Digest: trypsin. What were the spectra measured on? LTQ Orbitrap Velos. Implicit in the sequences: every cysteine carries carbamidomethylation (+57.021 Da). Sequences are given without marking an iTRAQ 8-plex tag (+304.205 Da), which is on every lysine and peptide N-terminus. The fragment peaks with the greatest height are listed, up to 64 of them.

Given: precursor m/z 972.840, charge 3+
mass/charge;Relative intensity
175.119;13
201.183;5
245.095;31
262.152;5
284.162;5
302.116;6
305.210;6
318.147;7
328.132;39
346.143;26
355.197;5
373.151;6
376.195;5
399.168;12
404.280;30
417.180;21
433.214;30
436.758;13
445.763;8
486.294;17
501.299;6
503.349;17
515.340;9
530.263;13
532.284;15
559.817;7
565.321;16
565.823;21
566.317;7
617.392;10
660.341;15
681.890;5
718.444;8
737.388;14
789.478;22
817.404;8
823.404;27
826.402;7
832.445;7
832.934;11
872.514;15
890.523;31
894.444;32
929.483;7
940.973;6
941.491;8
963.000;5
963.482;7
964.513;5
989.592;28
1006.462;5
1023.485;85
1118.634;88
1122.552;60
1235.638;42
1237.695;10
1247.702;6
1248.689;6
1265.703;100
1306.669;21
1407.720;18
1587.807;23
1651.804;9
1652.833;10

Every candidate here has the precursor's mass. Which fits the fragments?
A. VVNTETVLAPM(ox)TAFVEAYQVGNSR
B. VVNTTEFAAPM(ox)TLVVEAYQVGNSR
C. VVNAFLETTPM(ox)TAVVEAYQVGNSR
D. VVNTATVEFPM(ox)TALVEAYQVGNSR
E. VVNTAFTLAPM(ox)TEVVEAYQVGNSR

Select D (VVNTATVEFPM(ox)TALVEAYQVGNSR).

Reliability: 0.99
Ions assigned: 175.12 [y1], 262.15 [y2], 376.20 [y3], 433.21 [y4], 532.28 [y5], 660.34 [y6], 823.40 [y7], 894.44 [y8], 1023.49 [y9], 1122.55 [y10], 1235.64 [y11], 1306.67 [y12], 1407.72 [y13], 1651.80 [y15], 826.40 [y15++], 404.28 [b1], 503.35 [b2], 617.39 [b3], 718.44 [b4], 789.48 [b5], 890.52 [b6], 989.59 [b7], 1118.63 [b8], 1265.70 [b9], 1006.46 [y9-NH3], 1587.81 [y15-CH4SO], 817.40 [y15-H2O++], 872.51 [b6-H2O], 1247.70 [b9-H2O], 245.10 [internal PM(ox)], 328.13 [internal PM(ox)T-H2O], 346.14 [internal PM(ox)T], 417.18 [internal PM(ox)TA], 530.26 [internal PM(ox)TAL], 305.21 [cleaved tag]